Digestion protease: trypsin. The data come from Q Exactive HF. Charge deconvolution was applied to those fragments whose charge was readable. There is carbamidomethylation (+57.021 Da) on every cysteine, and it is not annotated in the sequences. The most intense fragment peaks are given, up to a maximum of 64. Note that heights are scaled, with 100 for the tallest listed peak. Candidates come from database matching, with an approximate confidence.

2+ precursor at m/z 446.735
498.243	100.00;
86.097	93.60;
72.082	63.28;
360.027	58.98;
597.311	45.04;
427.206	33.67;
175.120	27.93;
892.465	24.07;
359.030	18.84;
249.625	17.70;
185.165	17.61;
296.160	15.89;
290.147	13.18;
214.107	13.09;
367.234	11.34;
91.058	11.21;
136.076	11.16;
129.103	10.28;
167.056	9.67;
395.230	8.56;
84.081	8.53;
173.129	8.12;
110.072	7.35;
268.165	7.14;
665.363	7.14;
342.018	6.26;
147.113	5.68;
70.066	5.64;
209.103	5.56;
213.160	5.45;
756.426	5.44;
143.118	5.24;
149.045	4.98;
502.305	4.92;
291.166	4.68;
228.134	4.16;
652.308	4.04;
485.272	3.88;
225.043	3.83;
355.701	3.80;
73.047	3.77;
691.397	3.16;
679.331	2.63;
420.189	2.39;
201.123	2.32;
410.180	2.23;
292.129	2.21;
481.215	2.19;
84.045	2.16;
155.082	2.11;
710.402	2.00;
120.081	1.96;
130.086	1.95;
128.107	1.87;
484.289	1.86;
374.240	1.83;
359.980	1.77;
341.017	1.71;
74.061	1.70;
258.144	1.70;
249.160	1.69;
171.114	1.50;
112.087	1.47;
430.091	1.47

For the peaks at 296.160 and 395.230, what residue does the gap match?
That is a gap of 99.070, so it matches valine (V) (residue mass 99.068).

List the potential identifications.
[Gln->pyro-Glu]-QALVAHDR
Probability: 0.99

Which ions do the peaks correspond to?
72.082: imm V | 84.045: a1 | 86.097: imm L/I | 110.072: imm H | 112.087: imm R-NH3 | 143.118: int(VA-CO) | 155.082: a2 | 171.114: int(VA) | 175.120: y1 | 185.165: int(LV-CO) | 209.103: int(AH) | 213.160: int(LV) | 249.625: y4 2+ | 268.165: a3 | 290.147: y2 | 296.160: b3 | 355.701: y6 2+ | 367.234: a4 | 395.230: b4 | 410.180: y3-NH3 | 427.206: y3 | 481.215: y4-NH3 | 498.243: y4 | 597.311: y5 | 710.402: y6 | 892.465: precursor